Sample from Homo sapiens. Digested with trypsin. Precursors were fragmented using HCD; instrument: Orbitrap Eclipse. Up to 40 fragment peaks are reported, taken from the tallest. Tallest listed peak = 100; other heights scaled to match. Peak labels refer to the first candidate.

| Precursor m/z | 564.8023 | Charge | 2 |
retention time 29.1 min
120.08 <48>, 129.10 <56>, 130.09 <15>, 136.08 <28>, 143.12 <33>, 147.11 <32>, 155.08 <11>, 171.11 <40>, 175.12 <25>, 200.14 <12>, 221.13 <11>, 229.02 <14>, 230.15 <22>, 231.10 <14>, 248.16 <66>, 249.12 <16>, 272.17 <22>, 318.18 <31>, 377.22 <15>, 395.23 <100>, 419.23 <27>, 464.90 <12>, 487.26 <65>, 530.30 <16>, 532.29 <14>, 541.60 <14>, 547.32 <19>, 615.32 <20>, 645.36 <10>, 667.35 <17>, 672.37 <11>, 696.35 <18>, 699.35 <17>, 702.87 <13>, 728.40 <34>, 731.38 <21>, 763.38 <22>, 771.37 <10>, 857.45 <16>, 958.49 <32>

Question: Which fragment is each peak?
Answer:
m/z 487.26: y4
m/z 171.11: b2
m/z 728.40: y6
m/z 143.12: a2
m/z 958.49: y8
m/z 175.12: y1
m/z 615.32: y5
m/z 857.45: y7

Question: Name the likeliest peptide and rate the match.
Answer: VATELQPSQR [0.99]

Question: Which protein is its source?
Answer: Tensin-2 (TNS2, Q63HR2), residues 272 to 281.

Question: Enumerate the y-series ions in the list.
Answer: y1, y4, y5, y6, y7 and y8.

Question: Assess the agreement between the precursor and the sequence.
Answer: Expected m/z 564.8040; deviation -3.0 ppm.